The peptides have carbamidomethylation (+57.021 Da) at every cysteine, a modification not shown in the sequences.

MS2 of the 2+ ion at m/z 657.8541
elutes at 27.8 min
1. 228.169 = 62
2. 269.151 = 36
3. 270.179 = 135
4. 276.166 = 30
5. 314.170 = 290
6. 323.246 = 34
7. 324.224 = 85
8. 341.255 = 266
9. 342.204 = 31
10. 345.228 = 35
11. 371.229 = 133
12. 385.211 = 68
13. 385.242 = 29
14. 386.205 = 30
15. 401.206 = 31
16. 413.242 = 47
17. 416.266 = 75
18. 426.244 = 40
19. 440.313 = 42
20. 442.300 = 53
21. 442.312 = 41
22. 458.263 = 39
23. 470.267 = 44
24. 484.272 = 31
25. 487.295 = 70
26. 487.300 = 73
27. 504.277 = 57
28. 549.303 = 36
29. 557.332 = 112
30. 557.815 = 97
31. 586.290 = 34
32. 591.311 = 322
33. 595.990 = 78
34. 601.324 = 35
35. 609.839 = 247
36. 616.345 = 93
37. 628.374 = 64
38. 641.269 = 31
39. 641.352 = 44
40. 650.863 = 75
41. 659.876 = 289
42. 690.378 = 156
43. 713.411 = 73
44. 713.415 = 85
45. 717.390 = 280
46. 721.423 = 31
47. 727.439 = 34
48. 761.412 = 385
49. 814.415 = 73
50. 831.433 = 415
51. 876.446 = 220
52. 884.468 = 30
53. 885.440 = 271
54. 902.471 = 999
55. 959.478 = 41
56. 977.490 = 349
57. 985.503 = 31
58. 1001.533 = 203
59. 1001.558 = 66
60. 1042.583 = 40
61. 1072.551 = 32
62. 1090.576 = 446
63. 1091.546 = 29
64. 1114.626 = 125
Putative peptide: AELVANTEAAVAR 99%
Modified residues: none | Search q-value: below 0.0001 | Neutral mass: 1313.694 Da
Annotation: 314.17 is b3, 342.20 is internal ELV, 345.23 is y3, 385.24 is a4, 386.21 is internal VANT, 413.24 is b4, 416.27 is y4, 470.27 is y5-NH3, 484.27 is b5, 487.30 is y5, 549.30 is y11-NH3^2, 557.82 is y11^2, 616.35 is y6, 717.39 is y7, 814.42 is y8-NH3, 831.43 is y8, 884.47 is y9-H2O, 885.44 is y9-NH3, 902.47 is y9, 1001.53 is y10, 1114.63 is y11

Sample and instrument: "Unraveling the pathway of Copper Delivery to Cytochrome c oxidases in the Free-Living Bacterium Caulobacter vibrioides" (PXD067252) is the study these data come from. Species sampled: Caulobacter vibrioides NA1000. Conditions of this sample: strain: NA1000; material: whole cells. Proteins were proteolysed with trypsin. The experiment used timsTOF Pro as its mass spectrometer.